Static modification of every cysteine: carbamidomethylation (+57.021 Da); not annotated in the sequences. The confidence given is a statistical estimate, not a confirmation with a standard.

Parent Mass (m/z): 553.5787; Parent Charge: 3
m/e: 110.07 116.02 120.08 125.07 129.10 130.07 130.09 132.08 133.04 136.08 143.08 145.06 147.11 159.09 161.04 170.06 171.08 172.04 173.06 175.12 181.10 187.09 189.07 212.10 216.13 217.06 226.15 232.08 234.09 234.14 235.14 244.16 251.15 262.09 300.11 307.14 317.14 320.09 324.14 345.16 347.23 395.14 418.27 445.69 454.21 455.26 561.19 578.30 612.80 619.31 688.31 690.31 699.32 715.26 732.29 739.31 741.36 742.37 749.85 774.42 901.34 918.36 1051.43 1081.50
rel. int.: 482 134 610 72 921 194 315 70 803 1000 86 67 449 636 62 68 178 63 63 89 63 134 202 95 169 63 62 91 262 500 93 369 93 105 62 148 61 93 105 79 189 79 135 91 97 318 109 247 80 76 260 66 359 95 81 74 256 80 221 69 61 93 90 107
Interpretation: CTCRPGWYCALSK
Match probability: 99%
Calculated mass: 1657.7163 Da
Precursor mass error: -1.2 ppm
Bond coverage: 10 of 12
Neutral mass: 1657.714 Da
Peak assignments: 147.11: y_1 +K; 234.14: y_2 +S; 347.23: y_3 +L; 418.27: y_4 +A; 578.30: y_5 +C; 741.36: y_6 +Y; 619.31: y_10++; 699.32: y_11++ +C; 749.85: y_12++ +T; 262.09: b_2 +CT; 732.29: b_6; 918.36: b_7 +W; 129.10: y_1-H2O; 130.09: y_1-NH3; 216.13: y_2-H2O; 561.19: b_4-NH3; 715.26: b_6-NH3; 901.34: b_7-NH3; 133.04: a_1; 234.09: a_2; 232.08: int CA; 317.14: int CR; 345.16: int CAL; 395.14: int YCA; 136.08: immonium Y; 159.09: immonium W

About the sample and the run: The sample derives from Homo sapiens. Experimental condition: material: urine; clinical group: healthy; extract: protein fraction (ultrafiltration retentate, digested); fraction: fraction 7-9; method: LC-MS/MS, Q Exactive. Spectra were acquired by HCD fragmentation.